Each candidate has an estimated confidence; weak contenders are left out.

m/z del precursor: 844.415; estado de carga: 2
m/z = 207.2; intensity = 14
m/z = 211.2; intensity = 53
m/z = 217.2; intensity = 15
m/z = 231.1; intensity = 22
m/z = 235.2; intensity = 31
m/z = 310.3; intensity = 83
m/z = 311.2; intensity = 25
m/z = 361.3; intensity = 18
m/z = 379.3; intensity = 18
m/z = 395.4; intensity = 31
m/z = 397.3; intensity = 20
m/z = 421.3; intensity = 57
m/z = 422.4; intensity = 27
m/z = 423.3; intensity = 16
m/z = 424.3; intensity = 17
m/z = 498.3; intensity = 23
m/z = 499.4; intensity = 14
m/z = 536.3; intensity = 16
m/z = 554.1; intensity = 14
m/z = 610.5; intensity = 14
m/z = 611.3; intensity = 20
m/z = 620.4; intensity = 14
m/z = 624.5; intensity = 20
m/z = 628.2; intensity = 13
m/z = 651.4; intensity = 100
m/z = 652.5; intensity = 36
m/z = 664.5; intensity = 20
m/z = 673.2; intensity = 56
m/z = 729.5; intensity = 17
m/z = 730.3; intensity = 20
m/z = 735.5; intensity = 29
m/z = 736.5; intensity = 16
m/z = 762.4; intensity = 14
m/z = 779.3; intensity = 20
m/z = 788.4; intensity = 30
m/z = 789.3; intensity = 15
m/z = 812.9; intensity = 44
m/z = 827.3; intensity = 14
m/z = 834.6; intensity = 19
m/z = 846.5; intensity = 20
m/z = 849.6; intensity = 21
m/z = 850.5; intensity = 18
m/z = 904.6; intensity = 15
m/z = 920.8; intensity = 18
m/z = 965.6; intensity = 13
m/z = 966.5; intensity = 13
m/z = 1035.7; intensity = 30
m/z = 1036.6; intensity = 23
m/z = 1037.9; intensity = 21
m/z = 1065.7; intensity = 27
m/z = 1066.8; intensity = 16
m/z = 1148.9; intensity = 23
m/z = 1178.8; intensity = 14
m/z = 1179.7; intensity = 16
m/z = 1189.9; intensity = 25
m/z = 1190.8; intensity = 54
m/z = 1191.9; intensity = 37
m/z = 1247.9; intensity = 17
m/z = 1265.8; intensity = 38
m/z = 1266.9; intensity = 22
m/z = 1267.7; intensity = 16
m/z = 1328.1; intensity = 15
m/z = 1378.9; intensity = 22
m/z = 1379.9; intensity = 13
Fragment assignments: 231.1 is y2 +PD | 554.1 is y5 +HAD | 651.4 is y6 +P | 965.6 is y9 +DAQ | 1178.8 is y11 +NV | 1265.8 is y12 +S | 1378.9 is y13 +I | 211.2 is b2 +IP | 310.3 is b3 +V | 624.5 is b6 +ISN | 536.3 is y5-18 | 762.4 is y7-17 | 395.4 is a4 | 652.5 is y6 isotope | 1266.9 is y12 isotope | 1379.9 is y13 isotope
Peptide call: IPVISNVDAQPHADPD, very high
Modified residues: none
Formula: C73H114N20O26
Explained intensity: 32%
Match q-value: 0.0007
Peptide ends: one end was not made by the enzyme
Stretches of unproven order: I1-P2, D8-Q10, H12-D14, P15-D16

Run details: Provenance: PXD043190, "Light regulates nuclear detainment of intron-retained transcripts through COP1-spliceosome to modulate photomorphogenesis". Sampled organism(s): Arabidopsis thaliana. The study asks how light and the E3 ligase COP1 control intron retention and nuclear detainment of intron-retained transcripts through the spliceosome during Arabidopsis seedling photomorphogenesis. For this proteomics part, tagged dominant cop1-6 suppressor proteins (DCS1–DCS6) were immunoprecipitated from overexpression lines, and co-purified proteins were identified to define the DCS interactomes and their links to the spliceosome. Sample conditions: genotype: DCS4 overexpression (Flag tag); treatment: immunoprecipitation bait DCS4 (Flag tag). Cleavage enzyme: trypsin. Note that the data were acquired on Orbitrap Fusion with HCD fragmentation. Fragments were measured at unit resolution, so match them within 0.5 m/z.